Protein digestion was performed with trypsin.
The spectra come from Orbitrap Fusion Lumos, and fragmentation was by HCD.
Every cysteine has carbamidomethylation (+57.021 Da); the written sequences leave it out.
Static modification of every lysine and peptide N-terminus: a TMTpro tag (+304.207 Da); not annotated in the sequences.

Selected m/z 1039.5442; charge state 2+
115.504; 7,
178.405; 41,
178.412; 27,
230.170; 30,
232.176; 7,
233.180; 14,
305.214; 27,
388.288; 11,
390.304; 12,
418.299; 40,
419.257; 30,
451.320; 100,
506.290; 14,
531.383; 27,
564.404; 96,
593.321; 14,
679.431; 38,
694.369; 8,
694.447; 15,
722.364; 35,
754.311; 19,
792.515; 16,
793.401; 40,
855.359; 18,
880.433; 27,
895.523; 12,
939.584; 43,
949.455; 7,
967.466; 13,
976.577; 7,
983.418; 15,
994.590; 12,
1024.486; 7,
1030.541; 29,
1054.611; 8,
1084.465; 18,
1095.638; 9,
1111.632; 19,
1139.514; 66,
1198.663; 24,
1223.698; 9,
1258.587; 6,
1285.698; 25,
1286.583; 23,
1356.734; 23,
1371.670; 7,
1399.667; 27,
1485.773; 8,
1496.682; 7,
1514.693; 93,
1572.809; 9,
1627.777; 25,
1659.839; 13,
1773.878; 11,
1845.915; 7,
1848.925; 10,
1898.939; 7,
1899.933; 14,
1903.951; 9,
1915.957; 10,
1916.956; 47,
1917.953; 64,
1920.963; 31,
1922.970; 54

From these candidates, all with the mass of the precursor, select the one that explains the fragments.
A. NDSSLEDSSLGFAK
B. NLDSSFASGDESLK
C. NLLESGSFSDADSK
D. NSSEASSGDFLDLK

Which one? D, NSSEASSGDFLDLK. The b and y ion matches total 4 for A, 7 for B, 4 for C and 26 for D.

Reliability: near certain
Fragment annotation: 451.320 = y1, 564.404 = y2, 1514.693 = b12, 1139.514 = b9, 939.584 = y5, 793.401 = b5, 679.431 = y3, 722.364 = b4, 419.257 = b1, 1030.541 = prec-H2O++, 305.214 = whole tag, 880.433 = b6, 1399.667 = b11, 1627.777 = b13, 1285.698 = y9, 1198.663 = y8, 1286.583 = b10, 1356.734 = y10, 1111.632 = y7, 792.515 = y4, 593.321 = b3, 506.290 = b2, 1659.839 = y13, 967.466 = b7, 1572.809 = y12, 694.369 = a4, 1485.773 = y11, 1054.611 = y6, 1024.486 = b8, 1496.682 = b12-H2O, 1371.670 = a11, 949.455 = b7-H2O, 1258.587 = a10